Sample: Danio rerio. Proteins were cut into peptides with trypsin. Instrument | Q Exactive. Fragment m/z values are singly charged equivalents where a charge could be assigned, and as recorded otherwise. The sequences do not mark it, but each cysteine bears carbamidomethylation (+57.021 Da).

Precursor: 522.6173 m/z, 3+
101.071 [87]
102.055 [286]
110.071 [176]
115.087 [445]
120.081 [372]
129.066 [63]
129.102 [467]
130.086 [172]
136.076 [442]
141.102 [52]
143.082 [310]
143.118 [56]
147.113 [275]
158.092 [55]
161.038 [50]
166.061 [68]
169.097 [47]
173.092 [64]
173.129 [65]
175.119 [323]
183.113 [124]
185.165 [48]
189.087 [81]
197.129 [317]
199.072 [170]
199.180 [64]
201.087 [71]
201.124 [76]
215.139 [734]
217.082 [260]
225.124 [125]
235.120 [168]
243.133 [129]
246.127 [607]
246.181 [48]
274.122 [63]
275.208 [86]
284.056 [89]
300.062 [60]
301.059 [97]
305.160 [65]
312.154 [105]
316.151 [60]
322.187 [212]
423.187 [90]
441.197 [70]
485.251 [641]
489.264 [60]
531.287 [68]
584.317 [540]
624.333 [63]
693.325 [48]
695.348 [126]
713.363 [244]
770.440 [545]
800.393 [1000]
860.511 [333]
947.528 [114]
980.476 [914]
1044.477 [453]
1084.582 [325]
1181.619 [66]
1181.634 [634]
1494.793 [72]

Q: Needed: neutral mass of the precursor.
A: 1564.830 Da = 3 × (m/z − 1.00728).

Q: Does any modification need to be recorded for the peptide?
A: No, none to report.

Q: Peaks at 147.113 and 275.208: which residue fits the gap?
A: The spacing comes out at 128.095. That corresponds to lysine (K), residue mass 128.095.

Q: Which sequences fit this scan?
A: AAELPHMDIEALKK
Estimated confidence: 0.99

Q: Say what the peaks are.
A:
  102.055 imm E
  110.071 imm H
  115.087 a2
  129.102 y1-H2O
  130.086 y1-NH3
  143.082 b2
  147.113 y1
  275.208 y2
  947.528 y8
  1084.582 y9
  1181.634 y10
  1494.793 y13

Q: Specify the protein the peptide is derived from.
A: Large ribosomal subunit protein uL1 (rpl10a, Q6PC69), residues 78 to 91.

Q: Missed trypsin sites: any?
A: Missed after K13; count 1.